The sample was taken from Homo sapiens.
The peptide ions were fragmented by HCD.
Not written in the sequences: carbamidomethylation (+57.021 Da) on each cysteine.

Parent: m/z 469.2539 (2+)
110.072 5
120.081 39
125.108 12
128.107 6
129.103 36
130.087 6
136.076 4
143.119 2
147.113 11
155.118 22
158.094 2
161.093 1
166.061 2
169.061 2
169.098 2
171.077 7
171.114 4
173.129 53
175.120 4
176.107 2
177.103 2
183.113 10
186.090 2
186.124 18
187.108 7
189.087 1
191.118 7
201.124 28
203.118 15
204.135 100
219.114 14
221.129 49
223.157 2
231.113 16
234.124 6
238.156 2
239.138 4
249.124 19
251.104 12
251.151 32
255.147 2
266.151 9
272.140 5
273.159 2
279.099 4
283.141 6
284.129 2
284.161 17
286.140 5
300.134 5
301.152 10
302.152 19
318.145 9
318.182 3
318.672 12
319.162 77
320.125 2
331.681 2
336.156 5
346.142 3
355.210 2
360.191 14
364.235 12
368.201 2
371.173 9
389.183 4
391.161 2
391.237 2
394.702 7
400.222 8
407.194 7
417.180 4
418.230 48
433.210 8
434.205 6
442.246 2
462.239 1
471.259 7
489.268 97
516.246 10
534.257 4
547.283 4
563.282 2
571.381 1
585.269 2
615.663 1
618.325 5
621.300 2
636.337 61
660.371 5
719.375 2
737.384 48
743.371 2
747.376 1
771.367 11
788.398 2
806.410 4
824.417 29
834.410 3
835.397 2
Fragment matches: 147.11 -> y1 +K, 204.14 -> y2 +G, 319.16 -> y3 +D, 418.23 -> y4 +V, 489.27 -> y5 +A, 636.34 -> y6 +F, 318.67 -> y6++, 737.38 -> y7 +T, 824.42 -> y8 +S, 201.12 -> b2 +LS, 129.10 -> y1-H2O, 130.09 -> y1-NH3, 186.12 -> y2-H2O, 187.11 -> y2-NH3, 301.15 -> y3-H2O, 400.22 -> y4-H2O, 471.26 -> y5-H2O, 618.33 -> y6-H2O, 719.38 -> y7-H2O, 360.19 -> y7-H2O++, 806.41 -> y8-H2O, 183.11 -> b2-H2O, 284.16 -> b3-H2O, 173.13 -> a2, 143.12 -> internal-AV-CO, 161.09 -> internal-ST-CO, 171.08 -> internal-ST-H2O, 171.11 -> internal-AV, 189.09 -> internal-ST, 191.12 -> internal-FA-CO, 219.11 -> internal-FA, 221.13 -> internal-TF-CO, 231.11 -> internal-TF-H2O, 249.12 -> internal-TF, 286.14 -> internal-AVD, 318.15 -> internal-STF-H2O, 318.18 -> internal-FAV, 336.16 -> internal-STF, 407.19 -> internal-STFA, 433.21 -> internal-FAVD, 120.08 -> immonium F
Likeliest peptide: LSTFAVDGK - near certain
Modified residues: none
Chemical formula: C42H68N10O14
Precursor mass error: +1.7 ppm
Backbone bonds with an ion: 8 of 8
From protein: Glutamine amidotransferase-like class 1 domain-containing protein 3, mitochondrial (GATD3, P0DPI2)
Protein positions: 143-151
Protein's organism: Homo sapiens